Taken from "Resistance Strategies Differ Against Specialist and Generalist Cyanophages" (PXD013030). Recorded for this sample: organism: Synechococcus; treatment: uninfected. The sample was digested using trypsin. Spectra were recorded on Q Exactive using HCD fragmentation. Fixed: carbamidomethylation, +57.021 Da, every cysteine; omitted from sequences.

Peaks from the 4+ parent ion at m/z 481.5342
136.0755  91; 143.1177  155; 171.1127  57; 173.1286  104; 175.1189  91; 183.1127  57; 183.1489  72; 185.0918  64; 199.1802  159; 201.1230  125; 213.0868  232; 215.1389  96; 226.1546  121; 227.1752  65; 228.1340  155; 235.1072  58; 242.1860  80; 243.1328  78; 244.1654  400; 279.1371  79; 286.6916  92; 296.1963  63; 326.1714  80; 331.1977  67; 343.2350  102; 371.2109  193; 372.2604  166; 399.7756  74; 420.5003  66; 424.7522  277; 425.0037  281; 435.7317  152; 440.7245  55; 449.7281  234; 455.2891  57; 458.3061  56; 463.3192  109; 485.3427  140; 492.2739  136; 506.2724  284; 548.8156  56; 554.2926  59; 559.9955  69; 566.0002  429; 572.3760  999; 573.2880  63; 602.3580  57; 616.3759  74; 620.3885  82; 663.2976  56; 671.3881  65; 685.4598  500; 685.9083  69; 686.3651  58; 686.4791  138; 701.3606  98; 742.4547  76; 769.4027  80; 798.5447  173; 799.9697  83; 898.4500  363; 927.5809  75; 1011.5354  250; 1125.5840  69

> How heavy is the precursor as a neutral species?
1922.108 Da = 4 × (m/z − 1.00728).

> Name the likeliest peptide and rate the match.
GGLPDIKDSLELLSLKPK
Reliability: 0.99

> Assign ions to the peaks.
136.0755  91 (?); 143.1177  155 (GL-CO internal); 171.1127  57 (GL internal); 173.1286  104 (SL-CO internal); 175.1189  91 (?); 183.1127  57 (SL-H2O internal); 183.1489  72 (?); 185.0918  64 (PD-CO internal); 199.1802  159 (LL-CO internal); 201.1230  125 (SL internal); 213.0868  232 (PD internal); 215.1389  96 (LE-CO internal); 226.1546  121 (y2-H2O); 227.1752  65 (LL internal); 228.1340  155 (b3); 235.1072  58 (?); 242.1860  80 (IK internal); 243.1328  78 (LE internal); 244.1654  400 (y2); 279.1371  79 (?); 286.6916  92 (y5++); 296.1963  63 (?); 326.1714  80 (LPD internal); 331.1977  67 (?); 343.2350  102 (y6++); 371.2109  193 (?); 372.2604  166 (y3); 399.7756  74 (y7++); 420.5003  66 (?); 424.7522  277 (y15++++); 425.0037  281 (y15++++ M+1); 435.7317  152 (?); 440.7245  55 (?); 449.7281  234 (?); 455.2891  57 (y8-H2O++); 458.3061  56 (?); 463.3192  109 (?); 485.3427  140 (y4); 492.2739  136 (?); 506.2724  284 (?); 548.8156  56 (?); 554.2926  59 (b11-H2O++); 559.9955  69 (?); 566.0002  429 (y15+++); 572.3760  999 (y5); 573.2880  63 (?); 602.3580  57 (?); 616.3759  74 (?); 620.3885  82 (?); 663.2976  56 (?); 671.3881  65 (?); 685.4598  500 (y6); 685.9083  69 (?); 686.3651  58 (?); 686.4791  138 (?); 701.3606  98 (?); 742.4547  76 (y13++); 769.4027  80 (?); 798.5447  173 (y7); 799.9697  83 (y14++); 898.4500  363 (?); 927.5809  75 (y8); 1011.5354  250 (?); 1125.5840  69 (b11)